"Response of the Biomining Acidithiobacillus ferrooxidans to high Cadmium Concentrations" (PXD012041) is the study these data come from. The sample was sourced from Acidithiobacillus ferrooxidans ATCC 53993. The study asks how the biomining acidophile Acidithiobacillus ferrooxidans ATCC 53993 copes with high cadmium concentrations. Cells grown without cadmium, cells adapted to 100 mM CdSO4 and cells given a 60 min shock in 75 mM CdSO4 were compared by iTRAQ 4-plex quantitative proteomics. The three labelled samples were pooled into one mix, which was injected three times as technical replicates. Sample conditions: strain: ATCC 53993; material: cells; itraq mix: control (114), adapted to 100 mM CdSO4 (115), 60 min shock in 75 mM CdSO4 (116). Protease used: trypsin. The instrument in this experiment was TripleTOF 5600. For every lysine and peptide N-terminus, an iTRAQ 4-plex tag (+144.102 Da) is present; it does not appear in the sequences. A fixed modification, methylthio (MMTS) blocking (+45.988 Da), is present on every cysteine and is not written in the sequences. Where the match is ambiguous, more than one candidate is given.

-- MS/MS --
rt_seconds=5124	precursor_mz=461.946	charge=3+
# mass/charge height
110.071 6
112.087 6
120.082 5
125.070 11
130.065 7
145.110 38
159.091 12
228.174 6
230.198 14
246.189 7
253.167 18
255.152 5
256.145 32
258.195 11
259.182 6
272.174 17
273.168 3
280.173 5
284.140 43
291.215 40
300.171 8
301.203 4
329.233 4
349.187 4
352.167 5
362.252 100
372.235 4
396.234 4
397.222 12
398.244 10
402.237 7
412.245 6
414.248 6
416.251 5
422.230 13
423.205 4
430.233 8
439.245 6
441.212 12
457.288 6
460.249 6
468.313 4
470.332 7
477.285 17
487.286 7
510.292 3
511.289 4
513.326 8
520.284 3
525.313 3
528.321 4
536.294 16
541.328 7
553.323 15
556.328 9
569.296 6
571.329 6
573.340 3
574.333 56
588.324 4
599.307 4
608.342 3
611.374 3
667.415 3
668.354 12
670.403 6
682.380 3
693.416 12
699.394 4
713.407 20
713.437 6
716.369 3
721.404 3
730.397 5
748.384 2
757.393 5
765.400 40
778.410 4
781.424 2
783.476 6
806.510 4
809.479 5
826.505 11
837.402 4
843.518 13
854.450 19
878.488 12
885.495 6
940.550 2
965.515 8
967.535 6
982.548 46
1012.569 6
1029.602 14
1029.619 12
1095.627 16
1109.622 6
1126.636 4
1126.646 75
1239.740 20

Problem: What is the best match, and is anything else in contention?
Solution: LPWLRPDAK - secure

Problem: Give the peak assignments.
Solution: 362.252: y2, 1126.646: y8, 574.333: y4, 291.215: y1, 145.110: cleaved tag, 713.407: y5-NH3, 477.285: y3, 553.323: PWLR internal, 1029.602: y7, 230.198: a1, 843.518: y6, 397.222: PWL internal, 159.091: immonium W, 826.505: y6-NH3, 258.195: b1, 556.328: y4-H2O, 513.326: a3, 541.328: b3, 460.249: y3-NH3, 1012.569: y7-NH3, 1109.622: y8-NH3, 112.087: immonium R-NH3

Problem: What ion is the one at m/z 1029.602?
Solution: The peak at m/z 1029.602 comes from y7, that is, the last 7 residues (WLRPDAK), charge 1+.

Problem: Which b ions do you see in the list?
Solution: b1 and b3.